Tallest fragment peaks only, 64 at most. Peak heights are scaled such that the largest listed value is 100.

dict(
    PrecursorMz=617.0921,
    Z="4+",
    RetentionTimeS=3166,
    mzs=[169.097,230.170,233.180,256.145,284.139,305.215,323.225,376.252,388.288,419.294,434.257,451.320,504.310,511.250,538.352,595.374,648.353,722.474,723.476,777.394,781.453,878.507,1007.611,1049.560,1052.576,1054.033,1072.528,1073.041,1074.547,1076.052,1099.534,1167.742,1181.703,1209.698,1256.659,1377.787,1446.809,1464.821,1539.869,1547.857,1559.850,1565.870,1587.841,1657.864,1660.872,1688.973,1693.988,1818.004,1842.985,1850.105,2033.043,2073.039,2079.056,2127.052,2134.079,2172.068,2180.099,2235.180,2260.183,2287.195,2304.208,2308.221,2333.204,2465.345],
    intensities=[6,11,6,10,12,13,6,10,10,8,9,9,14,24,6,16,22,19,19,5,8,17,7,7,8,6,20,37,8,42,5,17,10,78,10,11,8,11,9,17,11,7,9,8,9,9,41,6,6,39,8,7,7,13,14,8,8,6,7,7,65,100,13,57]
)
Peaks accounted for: nothing assigned
Possible sequences: unassigned

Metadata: The analysed material came from Rattus norvegicus. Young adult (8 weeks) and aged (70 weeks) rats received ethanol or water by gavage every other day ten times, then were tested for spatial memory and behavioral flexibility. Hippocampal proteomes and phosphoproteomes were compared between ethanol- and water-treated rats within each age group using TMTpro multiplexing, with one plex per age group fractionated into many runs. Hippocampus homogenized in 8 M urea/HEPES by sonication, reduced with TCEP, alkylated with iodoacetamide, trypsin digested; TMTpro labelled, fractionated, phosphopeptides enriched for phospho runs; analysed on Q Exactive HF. Recorded for this sample: material: hippocampus; time: aged (70 weeks old at start); tmt mix: ethanol gavage and water gavage rats; fraction: 3. The peptides come from proteins digested with trypsin. Run on Q Exactive HF.